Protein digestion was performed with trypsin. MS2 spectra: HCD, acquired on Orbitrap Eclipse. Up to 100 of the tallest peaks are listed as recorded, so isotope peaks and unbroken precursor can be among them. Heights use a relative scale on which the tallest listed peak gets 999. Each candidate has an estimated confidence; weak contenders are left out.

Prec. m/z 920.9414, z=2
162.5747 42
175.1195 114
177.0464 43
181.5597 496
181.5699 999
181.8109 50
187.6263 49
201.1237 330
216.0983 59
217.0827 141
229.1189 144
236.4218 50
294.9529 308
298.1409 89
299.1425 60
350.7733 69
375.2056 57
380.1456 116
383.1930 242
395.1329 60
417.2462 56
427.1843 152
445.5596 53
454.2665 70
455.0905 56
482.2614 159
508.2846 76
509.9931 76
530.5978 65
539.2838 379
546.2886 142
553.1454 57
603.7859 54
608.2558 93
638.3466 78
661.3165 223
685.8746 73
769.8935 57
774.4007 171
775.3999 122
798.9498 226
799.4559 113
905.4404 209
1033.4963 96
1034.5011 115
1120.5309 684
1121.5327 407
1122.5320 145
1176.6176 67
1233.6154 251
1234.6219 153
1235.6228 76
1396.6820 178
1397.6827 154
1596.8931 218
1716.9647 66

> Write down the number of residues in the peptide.
15 residues long.

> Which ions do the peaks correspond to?
175.1195 y1 +R, 417.2462 y3 +LE, 546.2886 y4 +E, 661.3165 y5 +D, 774.4007 y6 +I, 905.4404 y7 +M, 1033.4963 y8 +Q, 1120.5309 y9 +S, 1233.6154 y10 +L, 1396.6820 y11 +Y, 229.1189 b2 +DI, 608.2558 b5 +SEY, 298.1409 b3-H2O, 427.1843 b4-H2O, 201.1237 a2, 380.1456 internal SEY, 775.3999 y6 isotope, 1034.5011 y8 isotope, 1121.5327 y9 isotope, 1122.5320 y9 2nd isotope, 1234.6219 y10 isotope, 1235.6228 y10 2nd isotope, 1397.6827 y11 isotope

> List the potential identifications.
1) DISEYLSQMIDELER	high, 99%

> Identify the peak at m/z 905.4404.
The ion y7 accounts for m/z 905.4404: the last 7 residues (MIDELER), charge 1+.

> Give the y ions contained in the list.
y1, y3, y4, y5, y6, y7, y8, y9, y10 and y11.

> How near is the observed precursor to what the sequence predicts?
Against the calculated m/z of 920.9353, the error is +6.6 ppm.